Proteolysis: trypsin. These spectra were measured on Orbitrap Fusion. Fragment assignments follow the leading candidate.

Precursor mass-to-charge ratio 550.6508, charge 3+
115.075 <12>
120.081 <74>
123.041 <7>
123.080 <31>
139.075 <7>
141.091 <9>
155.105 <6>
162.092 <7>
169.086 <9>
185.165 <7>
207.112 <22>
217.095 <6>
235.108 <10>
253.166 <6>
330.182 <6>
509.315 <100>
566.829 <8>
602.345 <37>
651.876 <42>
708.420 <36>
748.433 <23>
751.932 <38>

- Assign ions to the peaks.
  748.43  y6
509.32  y8++
566.83  y9++
602.35  y10++
651.88  y11++
708.42  y12++
751.93  y13++
235.11  b2
217.10  b2-H2O
330.18  b3-H2O
207.11  a2
120.08  imm F

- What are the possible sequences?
  FSLVADLRPLLYSR [almost certain]

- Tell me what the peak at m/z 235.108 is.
  The ion at m/z 235.108 is b2, corresponding to the first 2 residues (FS), charge 1+.

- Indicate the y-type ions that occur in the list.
  y6, y8, y9, y10, y11, y12 and y13.